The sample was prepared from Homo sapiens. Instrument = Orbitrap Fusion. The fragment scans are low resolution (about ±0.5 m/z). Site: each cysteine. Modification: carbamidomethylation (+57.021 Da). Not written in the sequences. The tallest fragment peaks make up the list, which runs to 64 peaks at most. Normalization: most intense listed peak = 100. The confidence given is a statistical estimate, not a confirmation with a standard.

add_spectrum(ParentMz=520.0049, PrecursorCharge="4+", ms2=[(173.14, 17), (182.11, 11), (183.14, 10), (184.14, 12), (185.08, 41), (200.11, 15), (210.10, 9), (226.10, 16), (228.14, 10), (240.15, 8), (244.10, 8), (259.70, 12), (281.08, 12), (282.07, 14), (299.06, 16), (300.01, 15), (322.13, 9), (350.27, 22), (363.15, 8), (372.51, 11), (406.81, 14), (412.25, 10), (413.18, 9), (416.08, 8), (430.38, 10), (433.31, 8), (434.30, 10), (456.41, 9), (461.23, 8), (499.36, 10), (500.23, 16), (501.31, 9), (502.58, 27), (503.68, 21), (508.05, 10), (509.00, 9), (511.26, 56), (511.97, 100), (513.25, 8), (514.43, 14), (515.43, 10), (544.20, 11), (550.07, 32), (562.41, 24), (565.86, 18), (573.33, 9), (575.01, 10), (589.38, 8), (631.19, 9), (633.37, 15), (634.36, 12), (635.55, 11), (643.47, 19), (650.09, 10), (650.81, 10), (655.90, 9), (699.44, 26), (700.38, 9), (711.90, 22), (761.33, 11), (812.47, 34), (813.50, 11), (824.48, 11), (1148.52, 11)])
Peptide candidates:
#1 QTSIPQHHSYHQDPVHR[Label:13C(6)15N(4)] (confident, 99%)
Formula: C83[13C]6H131N27[15N]4O27
Calculated monoisotopic mass: 2075.9913 Da
Share of listed intensity explained: 24%
Source protein: Proline-rich protein 14 (PRR14, Q9BWN1)
Fragment assignments: 185.08 -> y1, 259.70 -> y4++, 299.06 -> b3-H2O, 322.13 -> y2, 412.25 -> b4-H2O, 430.38 -> b4, 456.41 -> b8-H2O++, 550.07 -> y13+++, 575.01 -> y9++, 633.37 -> y5, 643.47 -> y10++, 711.90 -> y11++, 761.33 -> y6, 824.48 -> y13++, 1148.52 -> y9